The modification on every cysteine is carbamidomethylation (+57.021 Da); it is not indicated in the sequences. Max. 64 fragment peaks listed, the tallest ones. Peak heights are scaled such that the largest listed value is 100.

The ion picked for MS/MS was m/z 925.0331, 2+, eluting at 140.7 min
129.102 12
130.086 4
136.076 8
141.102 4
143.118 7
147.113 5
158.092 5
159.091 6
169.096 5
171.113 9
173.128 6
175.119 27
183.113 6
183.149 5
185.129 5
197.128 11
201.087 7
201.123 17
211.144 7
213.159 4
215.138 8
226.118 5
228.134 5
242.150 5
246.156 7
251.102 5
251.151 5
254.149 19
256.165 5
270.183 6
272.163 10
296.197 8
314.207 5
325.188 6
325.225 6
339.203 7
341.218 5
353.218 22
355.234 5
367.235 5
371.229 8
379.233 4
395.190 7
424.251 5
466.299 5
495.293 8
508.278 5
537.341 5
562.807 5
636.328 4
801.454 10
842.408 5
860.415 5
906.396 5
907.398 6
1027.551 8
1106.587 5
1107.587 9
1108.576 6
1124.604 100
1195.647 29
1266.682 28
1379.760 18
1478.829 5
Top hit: VGLTVLAAPPEALQATAAR
ID confidence: secure, 99%
Runners-up: none close
Molecular formula: C82H141N23O25
Share of listed intensity explained: 76%
Bonds covered: 10 of 18
Protein match: Flagellar associated protein (CHLRE_12g536600v5, A0A2K3D574)
Ion assignments: 175.119 [y1] | 246.156 [y2] | 801.454 [y8] | 1027.551 [y10] | 1124.604 [y11] | 562.807 [y11(2+)] | 1195.647 [y12] | 1266.682 [y13] | 1379.760 [y14] | 1478.829 [y15] | 270.183 [b3] | 371.229 [b4] | 158.092 [y1-NH3] | 1106.587 [y11-H2O] | 1107.587 [y11-NH3] | 353.218 [b4-H2O] | 129.102 [a2] | 141.102 [AP-CO internal] | 143.118 [GL-CO internal] | 169.096 [AP internal] | 171.113 [GL internal] | 173.128 [TV-CO internal] | 183.113 [TV-H2O internal] | 185.129 [LA internal] | 197.128 [LT-H2O internal] | 201.087 [EA internal] | 201.123 [TV internal] | 213.159 [VL internal] | 215.138 [LT internal] | 242.150 [LQ internal] | 254.149 [GLT-H2O internal] | 256.165 [LAA internal] | 272.163 [GLT internal] | 296.197 [LTV-H2O internal] | 314.207 [LTV internal] | 355.234 [VLAA internal] | 395.190 [APPE internal] | 508.278 [PPEAL internal]

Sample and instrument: This sample is of Chlamydomonas reinhardtii origin. Experimental condition: strain: M32; genotype: wild type; material: isolated cilia. Digestion was done with trypsin. Acquired on Q Exactive HF with HCD.